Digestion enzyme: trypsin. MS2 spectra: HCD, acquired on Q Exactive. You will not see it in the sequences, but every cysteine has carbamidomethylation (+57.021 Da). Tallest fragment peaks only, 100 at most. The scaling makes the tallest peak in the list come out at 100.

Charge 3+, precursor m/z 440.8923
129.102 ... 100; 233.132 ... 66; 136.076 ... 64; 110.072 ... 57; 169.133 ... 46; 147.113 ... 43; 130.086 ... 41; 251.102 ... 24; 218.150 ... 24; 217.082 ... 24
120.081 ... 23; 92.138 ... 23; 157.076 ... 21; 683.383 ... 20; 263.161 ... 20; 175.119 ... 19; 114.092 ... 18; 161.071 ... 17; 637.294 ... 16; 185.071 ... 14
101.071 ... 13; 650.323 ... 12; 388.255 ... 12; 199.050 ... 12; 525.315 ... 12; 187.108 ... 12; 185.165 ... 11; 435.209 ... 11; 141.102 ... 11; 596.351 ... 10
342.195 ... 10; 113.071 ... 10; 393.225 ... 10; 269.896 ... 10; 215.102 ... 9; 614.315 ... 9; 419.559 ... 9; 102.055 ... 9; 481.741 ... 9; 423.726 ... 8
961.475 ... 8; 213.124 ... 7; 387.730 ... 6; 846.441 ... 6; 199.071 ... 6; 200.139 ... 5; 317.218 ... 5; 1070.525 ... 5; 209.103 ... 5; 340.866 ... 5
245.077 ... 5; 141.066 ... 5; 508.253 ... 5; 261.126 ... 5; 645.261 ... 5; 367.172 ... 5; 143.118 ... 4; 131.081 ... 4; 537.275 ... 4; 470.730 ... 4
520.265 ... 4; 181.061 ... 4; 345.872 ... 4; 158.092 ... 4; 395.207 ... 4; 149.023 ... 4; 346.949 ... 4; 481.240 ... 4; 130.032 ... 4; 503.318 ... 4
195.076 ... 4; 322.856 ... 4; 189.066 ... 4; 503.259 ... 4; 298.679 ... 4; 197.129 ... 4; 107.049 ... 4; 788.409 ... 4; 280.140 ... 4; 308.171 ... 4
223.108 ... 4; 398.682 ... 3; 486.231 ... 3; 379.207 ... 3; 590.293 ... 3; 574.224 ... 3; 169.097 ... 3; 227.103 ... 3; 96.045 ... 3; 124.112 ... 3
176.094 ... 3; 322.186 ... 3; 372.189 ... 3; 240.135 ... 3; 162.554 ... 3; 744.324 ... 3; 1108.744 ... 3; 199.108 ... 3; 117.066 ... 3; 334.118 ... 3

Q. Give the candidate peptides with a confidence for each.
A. M(+15.99)IVDYSAHAVAK (99%)

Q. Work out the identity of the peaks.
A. y1-H2O = 129.102; a2 = 233.132; Y immonium = 136.076; H immonium = 110.072; y1 = 147.113; y1-NH3 = 130.086; y2 = 218.150; y7 = 683.383; y5++ = 263.161; y4 = 388.255; y5 = 525.315; y6 = 596.351; y7++ = 342.195; parent-CH4SO+++ = 419.559; y8++ = 423.726; y9 = 961.475; y8 = 846.441; y2-H2O = 200.139; y3 = 317.218; b2 = 261.126; int(SAHA) = 367.172; y9++ = 481.240; y6++ = 298.679; b2-CH4SO = 197.129; int(AHA) = 280.140; int(HAV) = 308.171; int(AHAV) = 379.207

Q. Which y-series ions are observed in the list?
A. y1, y2, y3, y4, y5, y6, y7, y8 and y9.

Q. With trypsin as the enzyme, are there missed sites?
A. None present.

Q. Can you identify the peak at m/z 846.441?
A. Ion: y8. m/z: 846.441. Corresponds to the last 8 residues (YSAHAVAK), charge 1+.